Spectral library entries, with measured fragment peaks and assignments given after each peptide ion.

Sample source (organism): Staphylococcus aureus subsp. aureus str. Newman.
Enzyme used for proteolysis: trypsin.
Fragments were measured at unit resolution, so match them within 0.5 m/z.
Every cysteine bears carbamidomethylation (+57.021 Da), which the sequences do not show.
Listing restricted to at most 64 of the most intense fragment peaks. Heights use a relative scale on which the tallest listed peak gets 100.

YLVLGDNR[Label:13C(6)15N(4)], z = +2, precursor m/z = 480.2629
136.07 -> I=2 | 185.11 -> I=2 y1 | 213.14 -> I=2 | 249.12 -> I=39 a2 | 250.08 -> I=1
276.34 -> I=2 | 277.12 -> I=52 b2 | 278.14 -> I=1 | 299.14 -> I=7 y2 | 302.18 -> I=4
303.13 -> I=3 | 331.20 -> I=6 | 342.23 -> I=4 y6++ | 374.98 -> I=2 | 376.19 -> I=44 b3
388.94 -> I=2 | 389.72 -> I=1 | 390.33 -> I=3 | 414.26 -> I=5 y3 | 417.14 -> I=4
461.36 -> I=8 a4 | 462.33 -> I=8 | 468.02 -> I=4 | 470.56 -> I=12 | 471.27 -> I=77
489.35 -> I=7 b4 | 541.42 -> I=1 | 546.23 -> I=5 b5 | 547.47 -> I=2 | 562.93 -> I=1
570.29 -> I=2 | 583.34 -> I=7 | 584.34 -> I=79 y5 | 604.89 -> I=6 | 613.80 -> I=5
634.06 -> I=12 | 656.34 -> I=3 | 657.36 -> I=6 | 661.41 -> I=5 b6 | 669.18 -> I=4
682.48 -> I=8 | 683.42 -> I=100 y6 | 699.49 -> I=3 | 796.44 -> I=3 y7
Match confidence: very high

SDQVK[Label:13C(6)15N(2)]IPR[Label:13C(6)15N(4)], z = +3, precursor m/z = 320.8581
136.14 -> I=3 | 137.12 -> I=10 | 141.49 -> I=2 | 143.24 -> I=2 | 155.23 -> I=2
157.05 -> I=7 | 161.55 -> I=2 | 167.22 -> I=2 | 170.19 -> I=3 | 171.13 -> I=2
175.09 -> I=6 a2 | 182.17 -> I=2 | 184.18 -> I=2 | 185.16 -> I=13 y1 | 187.14 -> I=2
189.85 -> I=2 | 193.19 -> I=2 | 198.24 -> I=3 | 201.15 -> I=2 | 203.11 -> I=11 b2
204.52 -> I=6 | 207.15 -> I=2 | 213.31 -> I=2 | 215.22 -> I=2 | 217.44 -> I=3
219.14 -> I=2 | 224.14 -> I=2 | 225.24 -> I=2 | 226.17 -> I=2 | 228.19 -> I=3
229.12 -> I=2 | 232.82 -> I=2 | 236.26 -> I=3 | 237.42 -> I=2 | 239.49 -> I=4
241.23 -> I=2 | 242.21 -> I=3 | 244.19 -> I=2 | 246.19 -> I=4 | 247.45 -> I=2
249.35 -> I=2 | 266.11 -> I=12 y4++ | 274.33 -> I=13 | 282.23 -> I=39 y2 | 303.21 -> I=14 a3
305.50 -> I=18 | 308.89 -> I=18 | 311.92 -> I=31 | 314.51 -> I=37 | 371.06 -> I=53
379.77 -> I=49 y6++ | 381.38 -> I=24 | 389.47 -> I=18 | 393.88 -> I=22 | 395.29 -> I=17 y3
430.13 -> I=12 b4 | 437.26 -> I=100 y7++ | 445.32 -> I=16 | 469.39 -> I=4 | 480.41 -> I=2
501.02 -> I=6 | 531.46 -> I=3 y4 | 548.43 -> I=5 | 566.40 -> I=5 b5
Match confidence: very high